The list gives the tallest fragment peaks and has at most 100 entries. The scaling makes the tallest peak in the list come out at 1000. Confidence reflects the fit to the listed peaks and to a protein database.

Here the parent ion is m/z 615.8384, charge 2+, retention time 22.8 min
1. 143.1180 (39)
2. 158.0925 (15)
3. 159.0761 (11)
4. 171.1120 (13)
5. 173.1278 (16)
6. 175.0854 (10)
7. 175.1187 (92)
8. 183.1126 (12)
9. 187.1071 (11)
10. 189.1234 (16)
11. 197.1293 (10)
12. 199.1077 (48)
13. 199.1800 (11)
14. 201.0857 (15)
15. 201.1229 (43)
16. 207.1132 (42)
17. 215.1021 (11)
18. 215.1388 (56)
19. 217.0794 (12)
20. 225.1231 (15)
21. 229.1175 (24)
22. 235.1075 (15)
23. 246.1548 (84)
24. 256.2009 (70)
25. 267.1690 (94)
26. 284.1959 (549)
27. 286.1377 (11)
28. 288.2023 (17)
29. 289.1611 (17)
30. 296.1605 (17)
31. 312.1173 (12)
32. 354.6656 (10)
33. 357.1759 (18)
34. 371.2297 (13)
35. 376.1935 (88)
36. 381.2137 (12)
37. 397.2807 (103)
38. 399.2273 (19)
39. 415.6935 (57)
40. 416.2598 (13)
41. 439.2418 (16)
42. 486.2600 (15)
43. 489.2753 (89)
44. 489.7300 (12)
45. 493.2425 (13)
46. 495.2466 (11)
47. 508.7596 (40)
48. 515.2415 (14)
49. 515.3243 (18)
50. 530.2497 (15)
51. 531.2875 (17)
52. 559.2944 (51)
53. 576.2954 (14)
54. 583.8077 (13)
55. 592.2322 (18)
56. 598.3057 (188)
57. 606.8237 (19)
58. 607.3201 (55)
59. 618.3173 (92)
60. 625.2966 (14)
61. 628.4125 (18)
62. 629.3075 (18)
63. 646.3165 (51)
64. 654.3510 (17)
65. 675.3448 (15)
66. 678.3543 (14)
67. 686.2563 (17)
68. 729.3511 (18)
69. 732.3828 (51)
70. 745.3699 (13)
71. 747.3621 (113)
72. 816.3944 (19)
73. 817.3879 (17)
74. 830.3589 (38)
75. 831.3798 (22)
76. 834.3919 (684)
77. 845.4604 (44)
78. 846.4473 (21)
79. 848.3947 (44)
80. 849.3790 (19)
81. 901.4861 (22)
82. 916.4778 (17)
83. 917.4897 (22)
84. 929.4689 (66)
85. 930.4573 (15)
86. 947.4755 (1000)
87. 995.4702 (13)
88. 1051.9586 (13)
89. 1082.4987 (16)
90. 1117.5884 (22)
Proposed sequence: LK[Acetyl]LSEELSGGR
How sure: 55%
Also possible: [Acetyl]-LKLSEELSGGR 45%
Species: Homo sapiens
Marked peaks (best match):
mz,ion
175.1187,y1 +R
289.1611,y3 +GG
376.1935,y4 +S
489.2753,y5 +L
618.3173,y6 +E
747.3621,y7 +E
834.3919,y8 +S
947.4755,y9 +L
1117.5884,y10 +K[Acetyl]
559.2944,y10^2
284.1959,b2 +LK[Acetyl]
397.2807,b3 +L
158.0925,y1-NH3
729.3511,y7-H2O
929.4689,y9-H2O
930.4573,y9-NH3
267.1690,b2-NH3
256.2009,a2
607.3201,precursor-NH3^2
173.1278,int. LS-CO
183.1126,int. LS-H2O
201.1229,int. LS
217.0794,int. SE
371.2297,int. K[Acetyl]LS
143.1180,imm(K(ac))

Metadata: Source organism: Homo sapiens. Sample conditions: run type: fraction series; strain: Jurkat; material: cell lysate; extract: ubiquitinated peptides (COFRADIC enrichment); method: Q Exactive. Cleavage enzyme: trypsin. Fragmentation technique: HCD.